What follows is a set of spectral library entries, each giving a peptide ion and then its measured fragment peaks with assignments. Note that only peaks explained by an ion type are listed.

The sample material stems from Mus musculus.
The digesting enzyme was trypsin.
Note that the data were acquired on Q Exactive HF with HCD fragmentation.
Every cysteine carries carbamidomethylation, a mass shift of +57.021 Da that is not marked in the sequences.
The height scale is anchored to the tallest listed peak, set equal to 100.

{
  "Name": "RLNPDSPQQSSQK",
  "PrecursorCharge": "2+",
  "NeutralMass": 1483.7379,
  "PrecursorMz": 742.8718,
  "mz": [129.102, 130.086, 147.112, 257.160, 258.143, 275.169, 362.202, 384.234, 449.233, 596.315, 683.343, 734.360, 802.395, 889.440, 908.454, 1008.519, 1036.501, 1123.539, 1192.578, 1210.577, 1338.647],
  "intensity": [88.1, 40.5, 67.5, 12.3, 17.2, 17.0, 20.0, 34.3, 17.6, 100.0, 49.3, 8.7, 8.8, 15.6, 39.4, 9.4, 15.2, 13.0, 10.6, 17.2, 12.9],
  "label": ["y1-H2O", "y1-NH3", "y1", "y2-H2O", "y2-NH3", "y2", "y3", "b3", "y4", "b5", "b6", "p-NH3²⁺", "y7", "y8", "b8", "a9", "b9", "b10", "b11-H2O", "b11", "b12"]
}
How sure: very strong, 99%

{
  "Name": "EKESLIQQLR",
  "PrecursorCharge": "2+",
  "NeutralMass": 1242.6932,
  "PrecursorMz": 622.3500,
  "mz": [158.092, 175.118, 240.133, 288.201, 369.175, 387.187, 456.208, 544.319, 657.401, 770.484, 857.522, 968.556, 986.557],
  "intensity": [7.4, 100.0, 73.7, 13.1, 10.7, 10.4, 6.7, 34.6, 55.5, 26.5, 68.0, 11.6, 83.1],
  "label": ["y1-NH3", "y1", "b2-H2O", "y2", "b3-H2O", "b3", "b4-H2O", "y4", "y5", "y6", "y7", "y8-H2O", "y8"]
}
How sure: very strong, 99%

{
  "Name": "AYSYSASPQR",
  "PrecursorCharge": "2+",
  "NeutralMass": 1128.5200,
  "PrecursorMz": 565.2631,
  "mz": [136.075, 158.091, 159.076, 175.118, 207.112, 223.107, 226.117, 233.091, 235.106, 251.101, 286.148, 303.176, 304.127, 322.138, 383.202, 400.226, 469.251, 487.261, 558.301, 645.328, 808.390, 877.409, 895.422],
  "intensity": [100.0, 7.4, 3.1, 46.1, 61.0, 23.5, 3.8, 4.2, 26.9, 9.0, 3.4, 6.4, 13.2, 8.5, 13.5, 11.8, 10.8, 40.3, 18.0, 51.5, 23.4, 3.7, 54.1],
  "label": ["immonium Y", "y1-NH3", "int. SA", "y1", "a2", "int. YS-CO", "int. PQ", "int. YS-H2O", "b2", "int. YS", "y2-NH3", "y2", "b3-H2O", "b3", "y3-NH3", "y3", "y4-H2O", "y4", "y5", "y6", "y7", "y8-H2O", "y8"]
}
How sure: very strong, 99%

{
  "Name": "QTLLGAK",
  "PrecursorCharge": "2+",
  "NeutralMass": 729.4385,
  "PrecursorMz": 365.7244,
  "mz": [129.102, 130.086, 147.112, 212.102, 218.150, 230.112, 257.160, 258.143, 275.170, 325.185, 326.176, 356.721, 388.256, 438.270, 501.337, 566.330, 602.382],
  "intensity": [100.0, 55.5, 64.8, 22.4, 6.8, 4.6, 29.9, 55.3, 26.6, 29.9, 5.5, 19.7, 29.9, 23.8, 16.8, 5.5, 5.9],
  "label": ["y1-H2O", "y1-NH3", "y1", "b2-H2O", "y2", "b2", "y3-H2O", "y3-NH3", "y3", "b3-H2O", "b3-NH3", "p-H2O²⁺", "y4", "b4-H2O", "y5", "b6-H2O", "y6"]
}
How sure: very strong, 99%

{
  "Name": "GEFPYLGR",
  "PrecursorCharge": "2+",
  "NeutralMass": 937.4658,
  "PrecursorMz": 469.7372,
  "mz": [120.081, 136.075, 143.118, 158.092, 159.076, 171.111, 175.118, 187.070, 217.134, 232.139, 233.128, 245.129, 261.123, 303.173, 328.196, 345.221, 508.287, 588.312, 605.338, 752.410],
  "intensity": [100.0, 21.9, 2.6, 6.3, 13.6, 3.3, 23.4, 17.8, 3.4, 2.8, 7.3, 2.3, 9.4, 17.6, 2.0, 11.3, 20.3, 2.9, 51.1, 6.2],
  "label": ["immonium F", "immonium Y", "int. LG-CO", "y1-NH3", "a2", "int. LG", "y1", "b2", "int. FP-CO", "y2", "int. PY-CO", "int. FP", "int. PY", "y5²⁺", "y3-NH3", "y3", "y4", "y5-NH3", "y5", "y6"]
}
How sure: very strong, 99%